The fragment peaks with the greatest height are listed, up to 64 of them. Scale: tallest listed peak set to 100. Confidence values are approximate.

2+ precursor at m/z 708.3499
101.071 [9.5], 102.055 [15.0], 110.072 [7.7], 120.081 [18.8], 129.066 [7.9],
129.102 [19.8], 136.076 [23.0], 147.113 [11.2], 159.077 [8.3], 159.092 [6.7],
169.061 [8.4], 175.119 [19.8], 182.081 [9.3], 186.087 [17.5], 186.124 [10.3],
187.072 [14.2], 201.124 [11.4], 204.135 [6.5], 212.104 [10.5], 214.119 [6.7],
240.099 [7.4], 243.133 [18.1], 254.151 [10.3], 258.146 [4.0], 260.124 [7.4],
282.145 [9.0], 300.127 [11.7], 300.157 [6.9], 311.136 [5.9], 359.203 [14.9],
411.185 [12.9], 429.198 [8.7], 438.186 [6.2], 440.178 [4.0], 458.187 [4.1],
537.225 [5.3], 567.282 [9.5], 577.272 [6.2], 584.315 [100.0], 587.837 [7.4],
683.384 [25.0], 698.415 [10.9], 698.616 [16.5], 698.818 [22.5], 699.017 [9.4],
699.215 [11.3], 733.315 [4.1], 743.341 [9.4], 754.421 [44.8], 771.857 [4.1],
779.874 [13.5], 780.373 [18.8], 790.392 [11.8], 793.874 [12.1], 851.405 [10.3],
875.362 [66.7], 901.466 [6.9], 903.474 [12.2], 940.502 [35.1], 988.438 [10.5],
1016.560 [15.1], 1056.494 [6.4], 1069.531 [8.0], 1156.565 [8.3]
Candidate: TGTSEWAVPQPSR
Confidence: 0.99
Modified residues: none; Elemental formula: C61H94N18O21; Monoisotopic mass: 1414.6841 Da; Mass error: +0.8 ppm; Backbone bonds with an ion: 8 of 12; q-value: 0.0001; Measured neutral mass: 1414.685 Da; Stretches of unproven order: T1-G2, S4-E5, P9-Q10, P11-S12
Fragment annotation:
101.071 [9.5] [imm Q], 102.055 [15.0] [imm E], 110.072 [7.7] [?], 120.081 [18.8] [?], 129.066 [7.9] [?],
129.102 [19.8] [?], 136.076 [23.0] [?], 147.113 [11.2] [?], 159.077 [8.3] [b2], 159.092 [6.7] [imm W],
169.061 [8.4] [?], 175.119 [19.8] [y1], 182.081 [9.3] [?], 186.087 [17.5] [?], 186.124 [10.3] [?],
187.072 [14.2] [?], 201.124 [11.4] [?], 204.135 [6.5] [?], 212.104 [10.5] [?], 214.119 [6.7] [?],
240.099 [7.4] [?], 243.133 [18.1] [?], 254.151 [10.3] [?], 258.146 [4.0] [?], 260.124 [7.4] [b3],
282.145 [9.0] [?], 300.127 [11.7] [?], 300.157 [6.9] [?], 311.136 [5.9] [?], 359.203 [14.9] [y3],
411.185 [12.9] [?], 429.198 [8.7] [?], 438.186 [6.2] [?], 440.178 [4.0] [?], 458.187 [4.1] [b5-H2O],
537.225 [5.3] [?], 567.282 [9.5] [?], 577.272 [6.2] [?], 584.315 [100.0] [y5], 587.837 [7.4] [?],
683.384 [25.0] [y6], 698.415 [10.9] [?], 698.616 [16.5] [?], 698.818 [22.5] [?], 699.017 [9.4] [?],
699.215 [11.3] [?], 733.315 [4.1] [b7], 743.341 [9.4] [?], 754.421 [44.8] [y7], 771.857 [4.1] [?],
779.874 [13.5] [?], 780.373 [18.8] [?], 790.392 [11.8] [?], 793.874 [12.1] [?], 851.405 [10.3] [?],
875.362 [66.7] [?], 901.466 [6.9] [?], 903.474 [12.2] [?], 940.502 [35.1] [y8], 988.438 [10.5] [?],
1016.560 [15.1] [?], 1056.494 [6.4] [?], 1069.531 [8.0] [?], 1156.565 [8.3] [y10]

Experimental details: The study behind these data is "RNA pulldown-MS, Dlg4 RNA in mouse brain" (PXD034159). Sample origin: Mus musculus. Experimental condition: material: brain lysate; extract: RNA pulldown eluate (biotin elution). Protease used: trypsin. Instrument: Q Exactive HF.